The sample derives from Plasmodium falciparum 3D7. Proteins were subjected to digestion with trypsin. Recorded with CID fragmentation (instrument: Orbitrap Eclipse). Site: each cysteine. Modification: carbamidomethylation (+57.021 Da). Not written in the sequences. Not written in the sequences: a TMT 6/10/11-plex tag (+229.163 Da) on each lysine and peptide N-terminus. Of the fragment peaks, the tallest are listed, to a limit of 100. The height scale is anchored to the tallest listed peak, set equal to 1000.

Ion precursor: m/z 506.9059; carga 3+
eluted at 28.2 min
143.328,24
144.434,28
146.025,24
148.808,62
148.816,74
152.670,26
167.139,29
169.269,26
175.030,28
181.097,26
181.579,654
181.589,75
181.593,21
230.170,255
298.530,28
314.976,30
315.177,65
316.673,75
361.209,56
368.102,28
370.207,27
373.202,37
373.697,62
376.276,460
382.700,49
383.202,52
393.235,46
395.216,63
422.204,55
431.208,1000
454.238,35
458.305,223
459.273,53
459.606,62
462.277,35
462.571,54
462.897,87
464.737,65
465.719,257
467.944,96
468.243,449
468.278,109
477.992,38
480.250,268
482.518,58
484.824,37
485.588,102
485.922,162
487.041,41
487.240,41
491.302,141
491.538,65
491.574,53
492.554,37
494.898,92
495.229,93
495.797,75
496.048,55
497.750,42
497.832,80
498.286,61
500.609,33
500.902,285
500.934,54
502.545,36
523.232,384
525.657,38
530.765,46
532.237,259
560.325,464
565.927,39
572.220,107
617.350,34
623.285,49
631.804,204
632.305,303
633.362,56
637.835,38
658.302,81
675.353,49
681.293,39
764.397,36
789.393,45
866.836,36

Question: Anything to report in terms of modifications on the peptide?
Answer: Yes. What should be reported: phosphorylation on S6.

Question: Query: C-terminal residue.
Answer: K (lysine).

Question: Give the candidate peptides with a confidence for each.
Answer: MDRNDS(ph)DK (0.99)

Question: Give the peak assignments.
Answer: tag ion at 230.170 | b3++ at 316.673 | b1 at 361.209 | b4++ at 373.697 | y1 at 376.276 | b5-H2O++ at 422.204 | b5++ at 431.208 | b6-H3PO4++ at 465.719 | y2 at 491.302 | parent-H2O+++ at 500.902 | b7-H3PO4++ at 523.232 | y7-H3PO4++ at 530.765 | y3-H3PO4 at 560.325 | b7++ at 572.220 | y3 at 658.302 | y4-H3PO4 at 675.353 | y5-H3PO4 at 789.393

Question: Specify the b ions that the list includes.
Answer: b1, b3, b4, b5 and b7.

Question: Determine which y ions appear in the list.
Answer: y1, y2 and y3.

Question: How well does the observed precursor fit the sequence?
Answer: Computed m/z 506.9056, giving +0.5 ppm error.